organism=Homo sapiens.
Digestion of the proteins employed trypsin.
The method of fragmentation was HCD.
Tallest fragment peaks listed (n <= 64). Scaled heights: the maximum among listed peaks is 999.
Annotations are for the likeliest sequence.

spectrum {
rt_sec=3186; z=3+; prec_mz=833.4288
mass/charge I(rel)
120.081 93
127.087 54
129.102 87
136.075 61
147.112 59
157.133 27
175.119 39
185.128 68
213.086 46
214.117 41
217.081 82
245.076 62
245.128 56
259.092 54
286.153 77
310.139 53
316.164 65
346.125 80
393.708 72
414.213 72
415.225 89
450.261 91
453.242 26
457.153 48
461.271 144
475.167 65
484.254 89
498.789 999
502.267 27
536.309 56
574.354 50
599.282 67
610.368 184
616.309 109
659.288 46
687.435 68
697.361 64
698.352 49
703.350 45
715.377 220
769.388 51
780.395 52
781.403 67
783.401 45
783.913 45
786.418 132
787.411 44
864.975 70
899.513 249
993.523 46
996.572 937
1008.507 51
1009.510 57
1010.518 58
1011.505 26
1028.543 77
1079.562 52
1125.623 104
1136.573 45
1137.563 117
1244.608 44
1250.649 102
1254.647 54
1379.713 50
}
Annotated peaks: y1 at 147.112, y5 at 461.271, y6 at 574.354, y7 at 687.435, y9(2+) at 450.261, y10 at 996.572, y10(2+) at 498.789, y11 at 1125.623, y12 at 1254.647, b2 at 245.128, b3 at 316.164, b5 at 502.267, b6 at 616.309, b7 at 715.377, b8 at 786.418, b9 at 899.513, b10 at 1028.543, b12 at 1244.608, y1-H2O at 129.102, b5-H2O at 484.254, b6-NH3 at 599.282, b7-H2O at 697.361, b7-NH3 at 698.352, b8-NH3 at 769.388, b10-H2O at 1010.518, b10-NH3 at 1011.505, internal-AL-CO at 157.133, internal-AL at 185.128, internal-PD at 213.086, internal-VN at 214.117, internal-TD at 217.081, internal-DE at 245.076, internal-EE at 259.092, internal-PPD at 310.139, internal-ETD at 346.125, internal-ETDE at 475.167, internal-PPDLI at 536.309, imm. F at 120.081
Peptide: PFASVNVALETDEEPPDLIGGSIK
Match probability: 0.99
Mods: none; Chemical formula: C111H176N26O39; Mass error: +2.3 ppm; Explained intensity: 74%; Protein: Attractin (ATRN, O75882); Protein positions: 1327-1350; Species: Homo sapiens; Measured neutral mass: 2497.265 Da; Stretches of unproven order: P1-F2, S4-V5, T11-D12, P16-D17, G20-I23